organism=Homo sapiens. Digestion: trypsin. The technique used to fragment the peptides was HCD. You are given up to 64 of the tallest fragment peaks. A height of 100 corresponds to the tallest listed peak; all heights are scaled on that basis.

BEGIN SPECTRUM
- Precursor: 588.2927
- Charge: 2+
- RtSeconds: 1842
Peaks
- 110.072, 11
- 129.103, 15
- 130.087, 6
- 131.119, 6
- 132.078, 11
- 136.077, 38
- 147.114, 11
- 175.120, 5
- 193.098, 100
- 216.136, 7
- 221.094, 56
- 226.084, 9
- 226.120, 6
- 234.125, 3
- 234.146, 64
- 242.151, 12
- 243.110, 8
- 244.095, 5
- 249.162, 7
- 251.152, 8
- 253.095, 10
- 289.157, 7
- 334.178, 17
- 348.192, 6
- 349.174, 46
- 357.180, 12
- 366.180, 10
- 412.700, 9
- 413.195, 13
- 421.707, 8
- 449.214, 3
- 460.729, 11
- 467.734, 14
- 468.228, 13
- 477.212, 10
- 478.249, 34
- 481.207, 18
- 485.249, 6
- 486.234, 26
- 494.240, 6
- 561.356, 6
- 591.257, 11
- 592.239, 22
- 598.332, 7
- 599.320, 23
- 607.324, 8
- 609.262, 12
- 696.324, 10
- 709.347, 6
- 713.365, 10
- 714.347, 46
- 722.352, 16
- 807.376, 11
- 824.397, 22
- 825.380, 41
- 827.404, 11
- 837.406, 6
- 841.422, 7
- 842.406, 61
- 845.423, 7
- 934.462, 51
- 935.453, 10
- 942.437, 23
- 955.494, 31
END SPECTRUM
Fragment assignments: imm H at 110.072, y1-H2O at 129.103, y1-NH3 at 130.087, imm Y at 136.077, y1 at 147.114, a2 at 193.098, y2-H2O at 216.136, b2 at 221.094, y2 at 234.146, int. IQ at 242.151, int. QD at 244.095, int. LH at 251.152, int. HN[+0.9840] at 253.095, b3 at 334.178, y3 at 349.174, int. IQD at 357.180, int. DLH at 366.180, y7-H2O++ at 412.700, y7-NH3++ at 413.195, y7++ at 421.707, y4-H2O at 468.228, y8++ at 478.249, int. DLHN[+0.9840] at 481.207, y4 at 486.234, int. QDLH at 494.240, y5 at 599.320, y6 at 714.347, y7-H2O at 824.397, y7-NH3 at 825.380, b7 at 827.404, y7 at 842.406, b8 at 942.437, y8 at 955.494
Peptide candidates:
1. GYIQDLHN[+0.9840]SK (secure)
Molecular formula: C51H78N14O18 | Theoretical neutral mass: 1174.5619 Da | Matched intensity: 72% | Bond coverage: 8 of 9 | Taxon: Homo sapiens